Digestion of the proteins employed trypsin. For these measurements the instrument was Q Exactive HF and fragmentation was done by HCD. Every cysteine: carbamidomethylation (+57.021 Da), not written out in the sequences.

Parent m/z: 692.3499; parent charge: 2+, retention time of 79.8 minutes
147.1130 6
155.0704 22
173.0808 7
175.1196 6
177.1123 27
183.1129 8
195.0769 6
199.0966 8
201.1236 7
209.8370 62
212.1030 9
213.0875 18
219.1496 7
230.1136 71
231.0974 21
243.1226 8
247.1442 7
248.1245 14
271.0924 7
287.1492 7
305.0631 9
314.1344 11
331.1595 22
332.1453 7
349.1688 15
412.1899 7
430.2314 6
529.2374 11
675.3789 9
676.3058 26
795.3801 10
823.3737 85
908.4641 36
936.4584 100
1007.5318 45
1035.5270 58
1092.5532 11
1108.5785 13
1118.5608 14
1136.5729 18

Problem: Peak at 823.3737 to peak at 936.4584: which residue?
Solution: The spacing comes out at 113.0847. That corresponds to leucine or isoleucine (L/I), residue mass 113.0841.

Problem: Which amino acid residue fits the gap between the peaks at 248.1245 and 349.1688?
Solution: A residue mass of 101.0477, that of threonine (T), matches the observed gap of 101.0443.

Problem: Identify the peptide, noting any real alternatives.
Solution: RENEFFIVTQT
Confidence: very strong
Alternatives: none

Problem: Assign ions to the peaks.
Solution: int(VT-H2O) at 183.1129 | int(VT) at 201.1236 | y2-H2O at 230.1136 | y2-NH3 at 231.0974 | y2 at 248.1245 | y3-H2O at 331.1595 | y3-NH3 at 332.1453 | y3 at 349.1688 | b6²⁺ at 412.1899 | y4-H2O at 430.2314 | b4 at 529.2374 | b5 at 676.3058 | a6 at 795.3801 | b6 at 823.3737 | a7 at 908.4641 | b7 at 936.4584 | a8 at 1007.5318 | b8 at 1035.5270 | a9 at 1108.5785 | b9-H2O at 1118.5608 | b9 at 1136.5729

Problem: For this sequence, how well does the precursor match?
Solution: The calculated value is m/z 692.3488, and the resulting error is +1.6 ppm.